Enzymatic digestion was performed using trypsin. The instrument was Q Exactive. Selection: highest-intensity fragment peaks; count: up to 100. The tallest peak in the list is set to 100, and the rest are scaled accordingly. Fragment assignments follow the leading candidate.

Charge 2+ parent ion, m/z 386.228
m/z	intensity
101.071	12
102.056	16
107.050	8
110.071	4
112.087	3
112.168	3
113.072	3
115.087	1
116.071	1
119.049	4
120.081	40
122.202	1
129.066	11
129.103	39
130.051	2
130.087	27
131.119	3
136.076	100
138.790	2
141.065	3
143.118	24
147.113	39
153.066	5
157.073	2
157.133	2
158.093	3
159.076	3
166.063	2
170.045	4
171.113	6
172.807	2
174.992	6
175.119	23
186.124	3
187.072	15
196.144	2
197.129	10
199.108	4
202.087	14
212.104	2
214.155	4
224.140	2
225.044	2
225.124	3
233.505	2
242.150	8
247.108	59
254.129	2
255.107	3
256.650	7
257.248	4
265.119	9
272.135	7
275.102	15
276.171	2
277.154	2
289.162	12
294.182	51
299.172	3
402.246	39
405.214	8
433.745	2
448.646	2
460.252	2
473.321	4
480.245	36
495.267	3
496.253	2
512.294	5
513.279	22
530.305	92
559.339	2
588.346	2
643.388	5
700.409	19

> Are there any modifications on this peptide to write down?
No.

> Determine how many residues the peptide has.
7 residues in total.

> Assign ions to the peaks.
101.071: a2 | 112.087: immonium R-NH3 | 129.066: b2 | 158.093: y1-NH3 | 175.119: y1 | 214.155: a3 | 224.140: b3-H2O | 242.150: b3 | 272.135: y2-NH3 | 289.162: y2 | 299.172: GIQ internal | 402.246: y3 | 512.294: y4-H2O | 513.279: y4-NH3 | 530.305: y4 | 643.388: y5 | 700.409: y6

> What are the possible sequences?
AGIQLNR [99%]

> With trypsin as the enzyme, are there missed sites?
No missed sites.

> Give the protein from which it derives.
50S ribosomal protein L20 (rplT, S5ZX31, Treponema pedis), residues 67 to 73.

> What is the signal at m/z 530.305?
You are looking at y4 at m/z 530.305, which corresponds to the last 4 residues (QLNR), charge 1+.

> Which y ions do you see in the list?
y1, y2, y3, y4, y5 and y6.